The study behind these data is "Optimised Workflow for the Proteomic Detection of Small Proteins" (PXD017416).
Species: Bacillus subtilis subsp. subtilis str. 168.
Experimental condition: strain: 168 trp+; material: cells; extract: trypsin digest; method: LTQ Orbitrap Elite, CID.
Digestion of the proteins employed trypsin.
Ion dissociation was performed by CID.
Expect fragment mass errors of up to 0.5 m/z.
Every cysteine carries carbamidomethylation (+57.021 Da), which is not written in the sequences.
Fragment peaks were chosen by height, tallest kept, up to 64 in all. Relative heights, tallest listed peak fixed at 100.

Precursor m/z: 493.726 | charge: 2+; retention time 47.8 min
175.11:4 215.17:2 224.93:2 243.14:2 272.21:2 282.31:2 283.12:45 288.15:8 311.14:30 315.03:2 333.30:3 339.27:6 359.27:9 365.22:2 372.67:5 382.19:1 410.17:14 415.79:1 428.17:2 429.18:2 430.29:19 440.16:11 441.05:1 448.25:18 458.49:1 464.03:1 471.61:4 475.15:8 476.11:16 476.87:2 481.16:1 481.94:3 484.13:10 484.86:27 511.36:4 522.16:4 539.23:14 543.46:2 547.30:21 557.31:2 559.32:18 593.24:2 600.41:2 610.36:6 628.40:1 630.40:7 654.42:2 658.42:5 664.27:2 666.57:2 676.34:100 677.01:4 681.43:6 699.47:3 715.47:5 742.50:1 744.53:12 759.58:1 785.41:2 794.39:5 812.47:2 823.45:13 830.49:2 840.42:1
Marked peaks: y6+ at 676.34 | a2+ at 283.12 | b2+ at 311.14 | p-H2O++ at 484.86 | y5+ at 547.30 | y4-H2O+ at 430.29 | y4+ at 448.25 | b4+ at 539.23 | y7+ at 823.45 | b3+ at 440.16 | y6-H2O+ at 658.42 | a4+ at 511.36 | y3+ at 333.30 | b3+ isotope at 441.05
Suggested sequence: YFEVN[Deamidated]GEK
Chance of being right: 99%
Competing matches: none close
Molecular formula: C45H63N9O16
Theoretical neutral mass: 985.4393 Da
Intensity explained: 60%
Backbone bonds with an ion: 5 of 7
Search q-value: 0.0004
Protein match: Uncharacterized protein YkuJ (ykuJ, O34588)
Residues whose order the peaks leave open: G6-K8